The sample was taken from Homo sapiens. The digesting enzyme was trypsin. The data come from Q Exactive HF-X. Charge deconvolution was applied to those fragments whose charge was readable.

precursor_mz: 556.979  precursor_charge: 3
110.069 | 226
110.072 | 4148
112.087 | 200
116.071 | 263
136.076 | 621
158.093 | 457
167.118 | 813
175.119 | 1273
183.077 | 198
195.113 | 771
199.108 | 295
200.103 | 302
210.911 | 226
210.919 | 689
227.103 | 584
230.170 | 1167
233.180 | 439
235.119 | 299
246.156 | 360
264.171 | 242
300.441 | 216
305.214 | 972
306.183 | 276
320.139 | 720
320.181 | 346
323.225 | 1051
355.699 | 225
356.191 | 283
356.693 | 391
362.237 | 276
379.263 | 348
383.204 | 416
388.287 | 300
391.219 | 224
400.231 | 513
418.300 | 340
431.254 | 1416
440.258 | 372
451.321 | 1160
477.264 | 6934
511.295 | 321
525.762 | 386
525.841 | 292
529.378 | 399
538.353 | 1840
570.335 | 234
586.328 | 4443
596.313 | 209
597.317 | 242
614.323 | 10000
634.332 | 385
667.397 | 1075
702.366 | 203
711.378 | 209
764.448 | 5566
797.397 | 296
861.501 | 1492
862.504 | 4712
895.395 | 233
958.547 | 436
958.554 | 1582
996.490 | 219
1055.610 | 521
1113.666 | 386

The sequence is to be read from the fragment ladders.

Neutral precursor mass: 1667.915 Da, from m/z 556.979 at charge 3+.

Start at 19.018 (water plus a proton) and follow the y series from the C-terminus:
y1 451.321: +432.303 = K(+304.21)
y2 538.353: +87.032 = S
y3 667.397: +129.044 = E
y4 764.448: +97.051 = P
y5 861.501: +97.053 = P
y6 958.554: +97.053 = P
y7 1055.610: +97.056 = P
The gap from the last y ion to the whole peptide (MH+) is 613.31, which corresponds to a gap of unknown composition

b-ion series, N-terminus onward, starting at 1.007 (a proton):
b1 362.237: +361.230 = G with the terminal +304.21
b2 477.264: +115.027 = D
b3 614.323: +137.059 = H
b4 711.378: +97.055 = P

[+304.2071]-GDHPPPPESK[+304.2071] matches; calculated mass 1667.913 Da.

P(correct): 99%
Fragment matches: {"immonium H": 110.07, "internal PP-CO": 167.12, "internal PP": 195.11, "internal PE-CO": 199.11, "internal PE": 227.10, "internal HP": 235.12, "cleaved tag": 305.21, "b4(2+)": 356.19, "b1": 362.24, "y5(2+)": 431.25, "y1": 451.32, "b2": 477.26, "y2": 538.35, "a3": 586.33, "b3-H2O": 596.31, "b3": 614.32, "y3": 667.40, "b4": 711.38, "y4": 764.45, "y5": 861.50, "y6": 958.55, "y7": 1055.61}